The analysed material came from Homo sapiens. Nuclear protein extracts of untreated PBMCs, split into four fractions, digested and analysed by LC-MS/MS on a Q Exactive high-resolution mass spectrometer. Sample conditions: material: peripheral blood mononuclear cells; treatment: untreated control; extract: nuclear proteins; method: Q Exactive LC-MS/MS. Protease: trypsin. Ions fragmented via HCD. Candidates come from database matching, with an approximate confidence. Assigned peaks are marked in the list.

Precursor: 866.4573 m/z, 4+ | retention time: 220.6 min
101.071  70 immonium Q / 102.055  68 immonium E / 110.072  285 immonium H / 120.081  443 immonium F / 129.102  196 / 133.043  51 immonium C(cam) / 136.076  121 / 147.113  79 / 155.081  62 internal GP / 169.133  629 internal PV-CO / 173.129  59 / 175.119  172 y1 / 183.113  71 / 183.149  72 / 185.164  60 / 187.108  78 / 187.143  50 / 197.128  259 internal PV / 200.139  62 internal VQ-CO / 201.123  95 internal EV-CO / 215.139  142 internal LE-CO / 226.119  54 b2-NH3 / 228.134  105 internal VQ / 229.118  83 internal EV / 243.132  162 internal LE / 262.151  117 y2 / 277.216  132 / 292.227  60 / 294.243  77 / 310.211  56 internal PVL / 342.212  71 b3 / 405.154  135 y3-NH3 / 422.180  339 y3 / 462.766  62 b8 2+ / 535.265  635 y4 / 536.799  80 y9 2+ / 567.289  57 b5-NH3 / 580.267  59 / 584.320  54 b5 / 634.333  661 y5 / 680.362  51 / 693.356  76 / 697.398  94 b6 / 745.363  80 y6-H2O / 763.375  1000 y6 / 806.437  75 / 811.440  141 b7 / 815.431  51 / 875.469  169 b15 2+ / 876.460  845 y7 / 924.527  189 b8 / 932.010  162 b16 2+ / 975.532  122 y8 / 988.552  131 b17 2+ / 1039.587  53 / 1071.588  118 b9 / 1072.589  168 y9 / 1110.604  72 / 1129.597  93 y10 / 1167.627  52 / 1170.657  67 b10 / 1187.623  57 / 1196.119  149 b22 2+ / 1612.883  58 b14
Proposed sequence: KNVQNINLFVVDEVHLIGGEN[Deamidated]GPVLEVIC[Carbamidomethyl]SR
Conf.: 98%
PTMs: deamidation on N21 and carbamidomethylation on C29 | Chemical formula: C152H248N42O48S | Monoisotopic mass: 3461.7977 Da | Share of listed intensity explained: 84% | Bonds covered: 21 of 30 | Organism: Homo sapiens | Order taken from the database: K1-V3, Q4-N5, V11-V14, G18-N21